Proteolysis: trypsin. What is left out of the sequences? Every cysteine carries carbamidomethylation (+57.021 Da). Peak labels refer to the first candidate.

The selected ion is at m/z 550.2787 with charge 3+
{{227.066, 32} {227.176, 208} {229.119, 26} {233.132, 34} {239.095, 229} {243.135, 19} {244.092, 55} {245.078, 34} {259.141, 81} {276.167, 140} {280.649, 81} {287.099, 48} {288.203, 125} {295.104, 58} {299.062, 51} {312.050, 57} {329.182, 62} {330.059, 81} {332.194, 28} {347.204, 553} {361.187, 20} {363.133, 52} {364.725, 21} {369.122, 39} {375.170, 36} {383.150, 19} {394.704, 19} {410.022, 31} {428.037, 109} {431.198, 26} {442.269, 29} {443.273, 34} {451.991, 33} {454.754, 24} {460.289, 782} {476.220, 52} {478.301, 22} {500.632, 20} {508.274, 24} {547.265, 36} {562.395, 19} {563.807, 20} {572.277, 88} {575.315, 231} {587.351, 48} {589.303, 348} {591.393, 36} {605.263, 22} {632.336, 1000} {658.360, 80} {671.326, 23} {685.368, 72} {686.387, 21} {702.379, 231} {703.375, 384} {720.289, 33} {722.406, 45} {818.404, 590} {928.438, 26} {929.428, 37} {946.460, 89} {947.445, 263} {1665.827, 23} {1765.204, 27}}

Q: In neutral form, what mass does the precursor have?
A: The value is 1647.814 Da, the product of (m/z − 1.00728) and 3.

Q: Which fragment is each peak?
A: 227.066 [internal ED-H2O], 227.176 [b2], 229.119 [internal DL], 243.135 [internal IE], 244.092 [internal DAG], 245.078 [internal ED], 259.141 [y2-NH3], 276.167 [y2], 329.182 [internal LTN], 347.204 [y3], 363.133 [internal TNM[+15.9949]], 375.170 [internal NM[+15.9949]I], 442.269 [b4], 460.289 [y4], 476.220 [internal LTNM[+15.9949]], 572.277 [b5-NH3], 575.315 [y5], 589.303 [b5], 632.336 [y6], 702.379 [b6], 703.375 [y7], 818.404 [y8], 928.438 [b8-H2O], 929.428 [b8-NH3], 946.460 [b8], 947.445 [y9]

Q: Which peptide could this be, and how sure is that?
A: LLTNM[+15.9949]IEDAGDLATR
Match probability: 99%

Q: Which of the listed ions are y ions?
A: y2, y3, y4, y5, y6, y7, y8 and y9.